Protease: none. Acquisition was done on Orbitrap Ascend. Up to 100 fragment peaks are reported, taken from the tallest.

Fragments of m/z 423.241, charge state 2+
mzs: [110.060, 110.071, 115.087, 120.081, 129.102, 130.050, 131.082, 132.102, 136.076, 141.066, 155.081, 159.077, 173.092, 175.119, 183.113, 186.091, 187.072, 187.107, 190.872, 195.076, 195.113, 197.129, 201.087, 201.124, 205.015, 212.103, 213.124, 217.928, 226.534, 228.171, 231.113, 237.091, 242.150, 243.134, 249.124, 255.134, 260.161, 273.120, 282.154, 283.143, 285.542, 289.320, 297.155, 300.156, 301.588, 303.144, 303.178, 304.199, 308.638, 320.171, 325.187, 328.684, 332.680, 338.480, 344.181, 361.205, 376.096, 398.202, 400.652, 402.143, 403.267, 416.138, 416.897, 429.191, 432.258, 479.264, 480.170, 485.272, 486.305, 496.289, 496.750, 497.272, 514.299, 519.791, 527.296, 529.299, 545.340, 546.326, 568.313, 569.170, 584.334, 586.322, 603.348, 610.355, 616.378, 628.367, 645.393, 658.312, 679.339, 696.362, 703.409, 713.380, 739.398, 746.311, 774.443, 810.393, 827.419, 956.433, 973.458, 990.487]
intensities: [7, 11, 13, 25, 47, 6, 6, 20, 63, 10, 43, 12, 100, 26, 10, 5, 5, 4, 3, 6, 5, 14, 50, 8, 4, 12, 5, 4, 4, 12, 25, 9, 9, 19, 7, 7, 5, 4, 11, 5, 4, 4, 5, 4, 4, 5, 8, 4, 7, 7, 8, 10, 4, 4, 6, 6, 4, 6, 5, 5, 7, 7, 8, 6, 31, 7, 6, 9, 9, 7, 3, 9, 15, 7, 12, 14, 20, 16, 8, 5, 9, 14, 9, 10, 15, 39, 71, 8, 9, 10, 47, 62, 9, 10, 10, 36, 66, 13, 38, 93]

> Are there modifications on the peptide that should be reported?
None.

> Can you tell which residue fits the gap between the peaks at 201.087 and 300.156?
The difference is 99.069, which corresponds to valine (V), residue mass 99.068.

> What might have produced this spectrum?
AEVKGTQL
Confidence in the match: 0.99
Lower-ranked matches: none found

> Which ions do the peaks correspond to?
y1 at 132.102, y2 at 260.161, y3 at 361.205, y5 at 546.326, y6 at 645.393, y7 at 774.443, b2 at 201.087, b3 at 300.156, b5 at 485.272, b6 at 586.322, y2-H2O at 242.150, y2-NH3 at 243.134, y3-NH3 at 344.181, y5-NH3 at 529.299, y6-NH3 at 628.367, b6-H2O at 568.313, b7-H2O at 696.362, a2 at 173.092
Probably mixed in: AASAISVAR, 2+, precursor 423.25. Ions: y1 at 175.119, y4 at 432.258, y5 at 545.340, y6 at 616.378, y7 at 703.409